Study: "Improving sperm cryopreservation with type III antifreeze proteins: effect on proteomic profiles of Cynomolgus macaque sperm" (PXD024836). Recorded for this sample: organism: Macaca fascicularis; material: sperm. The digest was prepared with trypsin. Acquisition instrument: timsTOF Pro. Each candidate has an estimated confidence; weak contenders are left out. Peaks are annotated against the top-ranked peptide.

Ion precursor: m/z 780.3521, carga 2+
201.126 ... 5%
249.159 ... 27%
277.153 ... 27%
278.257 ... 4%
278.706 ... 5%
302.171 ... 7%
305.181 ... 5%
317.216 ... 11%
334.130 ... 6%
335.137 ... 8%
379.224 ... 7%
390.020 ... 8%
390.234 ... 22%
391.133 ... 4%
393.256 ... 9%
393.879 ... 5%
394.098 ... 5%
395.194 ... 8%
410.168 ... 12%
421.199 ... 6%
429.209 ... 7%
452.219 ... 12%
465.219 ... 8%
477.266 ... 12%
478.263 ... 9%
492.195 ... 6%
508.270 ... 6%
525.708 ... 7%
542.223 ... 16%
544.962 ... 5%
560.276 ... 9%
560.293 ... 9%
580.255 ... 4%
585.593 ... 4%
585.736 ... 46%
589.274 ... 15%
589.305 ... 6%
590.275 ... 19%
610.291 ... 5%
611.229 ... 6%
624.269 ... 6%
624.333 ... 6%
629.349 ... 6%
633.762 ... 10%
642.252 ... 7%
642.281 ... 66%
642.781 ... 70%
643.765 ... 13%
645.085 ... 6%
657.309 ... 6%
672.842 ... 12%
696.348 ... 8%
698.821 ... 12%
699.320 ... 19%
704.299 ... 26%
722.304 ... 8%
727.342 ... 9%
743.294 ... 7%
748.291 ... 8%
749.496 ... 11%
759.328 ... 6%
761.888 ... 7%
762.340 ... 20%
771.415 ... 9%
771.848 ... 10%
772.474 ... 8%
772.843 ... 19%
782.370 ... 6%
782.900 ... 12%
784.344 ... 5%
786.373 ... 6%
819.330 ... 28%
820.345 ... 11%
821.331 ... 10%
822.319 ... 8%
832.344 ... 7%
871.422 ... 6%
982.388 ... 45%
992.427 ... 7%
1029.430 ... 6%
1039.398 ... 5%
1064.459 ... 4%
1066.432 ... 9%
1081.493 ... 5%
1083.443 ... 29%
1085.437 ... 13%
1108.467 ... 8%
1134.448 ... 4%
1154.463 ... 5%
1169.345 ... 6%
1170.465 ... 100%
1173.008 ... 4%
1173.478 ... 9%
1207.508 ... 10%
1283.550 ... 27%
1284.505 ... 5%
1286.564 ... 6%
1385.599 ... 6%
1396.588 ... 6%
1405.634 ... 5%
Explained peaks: 452.219 = y3, 589.274 = y4, 704.299 = y5, 819.330 = y6, 410.168 = y6^2, 982.388 = y7, 1083.443 = y8, 542.223 = y8^2, 1170.465 = y9, 585.736 = y9^2, 1283.550 = y10, 642.281 = y10^2, 698.821 = y11^2, 277.153 = b2, 390.234 = b3, 477.266 = b4, 1108.467 = b9, 1385.599 = b11, 633.762 = y10-NH3^2, 560.293 = b5-H2O, 249.159 = a2, 771.848 = precursor-NH3^2, 642.781 = y10^2 13C, 699.320 = y11^2 13C
ID: YLISTYDDHYNR
ID confidence: 99%
Mods: none; Formula: C70H98N18O23; Calculated monoisotopic mass: 1558.7052 Da; Precursor error: -10.0 ppm; Matched intensity: 53%; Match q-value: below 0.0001; Observed mass: 1558.690 Da